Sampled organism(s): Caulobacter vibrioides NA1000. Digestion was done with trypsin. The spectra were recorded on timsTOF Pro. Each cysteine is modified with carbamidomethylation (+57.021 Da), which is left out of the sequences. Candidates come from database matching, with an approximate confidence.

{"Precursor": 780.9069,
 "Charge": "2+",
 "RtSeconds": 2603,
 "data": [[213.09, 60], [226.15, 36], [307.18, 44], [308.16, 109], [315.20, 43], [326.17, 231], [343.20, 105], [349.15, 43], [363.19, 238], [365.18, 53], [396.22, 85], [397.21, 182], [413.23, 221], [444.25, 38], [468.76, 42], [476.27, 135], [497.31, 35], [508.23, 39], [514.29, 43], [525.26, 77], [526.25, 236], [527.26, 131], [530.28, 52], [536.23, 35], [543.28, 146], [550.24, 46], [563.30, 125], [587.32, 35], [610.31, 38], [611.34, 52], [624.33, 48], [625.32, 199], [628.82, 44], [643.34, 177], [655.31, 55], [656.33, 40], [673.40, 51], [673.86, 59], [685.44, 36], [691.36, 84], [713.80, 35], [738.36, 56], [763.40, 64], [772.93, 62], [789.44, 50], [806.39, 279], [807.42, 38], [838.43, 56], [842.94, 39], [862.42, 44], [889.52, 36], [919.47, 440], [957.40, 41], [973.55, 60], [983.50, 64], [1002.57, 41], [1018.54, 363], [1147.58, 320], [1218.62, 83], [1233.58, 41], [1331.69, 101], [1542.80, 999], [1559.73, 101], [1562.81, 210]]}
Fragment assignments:
| m/z | ion |
|---|---|
| 363.19 | y3 |
| 476.27 | y4 |
| 563.30 | y5 |
| 691.36 | y6 |
| 806.39 | y7 |
| 919.47 | y8 |
| 1018.54 | y9 |
| 1147.58 | y10 |
| 1218.62 | y11 |
| 1331.69 | y12 |
| 343.20 | b3 |
| 543.28 | b5 |
| 213.09 | b2-NH3 |
| 326.17 | b3-NH3 |
| 396.22 | b4-H2O |
| 397.21 | b4-NH3 |
| 525.26 | b5-H2O |
| 526.25 | b5-NH3 |
| 624.33 | b6-H2O |
| 625.32 | b6-NH3 |
| 315.20 | a3 |
Leading candidate: QTLAEVIDQSISEK
How sure: 0.99
PTMs: none
Monoisotopic mass: 1559.8043 Da
Protein match: Glutamate dehydrogenase/leucine dehydrogenase (CCNA_02164, A0A0H3CBC2)
Location: 320-333
Precursor neutral mass: 1559.799 Da
Order not shown by the fragments: Q1-T2, S12-K14